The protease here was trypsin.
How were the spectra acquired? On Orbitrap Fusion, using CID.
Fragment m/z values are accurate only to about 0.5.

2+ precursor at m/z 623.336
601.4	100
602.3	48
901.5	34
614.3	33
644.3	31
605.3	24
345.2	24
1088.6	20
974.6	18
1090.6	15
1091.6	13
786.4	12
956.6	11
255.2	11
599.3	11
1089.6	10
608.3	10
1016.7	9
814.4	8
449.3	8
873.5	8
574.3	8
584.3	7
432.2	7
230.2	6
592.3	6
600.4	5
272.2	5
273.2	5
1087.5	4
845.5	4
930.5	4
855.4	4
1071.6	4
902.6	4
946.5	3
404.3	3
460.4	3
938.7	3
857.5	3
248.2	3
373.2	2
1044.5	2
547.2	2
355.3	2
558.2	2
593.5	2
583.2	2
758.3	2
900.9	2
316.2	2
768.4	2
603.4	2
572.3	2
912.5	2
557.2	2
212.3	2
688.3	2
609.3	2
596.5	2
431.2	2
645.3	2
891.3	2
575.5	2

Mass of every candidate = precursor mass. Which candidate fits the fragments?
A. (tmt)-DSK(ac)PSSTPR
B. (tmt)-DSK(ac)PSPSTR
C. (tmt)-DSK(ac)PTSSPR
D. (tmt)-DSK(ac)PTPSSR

A ((tmt)-DSK(ac)PSSTPR). Per candidate, the matched b and y ions number 15 for A, 11 for B, 10 for C and 9 for D.

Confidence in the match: 99%
What each peak is: y2 (272.2), y3 (373.2), y4 (460.4), y5 (547.2), y6 (644.3), y7 (814.4), y8 (901.5), b1 (345.2), b2 (432.2), b5 (786.4), b6 (873.5), b7 (974.6), b8 (1071.6), y2-NH3 (255.2), y3-H2O (355.3), b3-H2O (584.3), b5-H2O (768.4), b6-H2O (855.4), b7-H2O (956.6), a2 (404.3), a3 (574.3), a6 (845.5), a7 (946.5), p-H2O++ (614.3), y6 M+1 (645.3), y8 M+1 (902.6)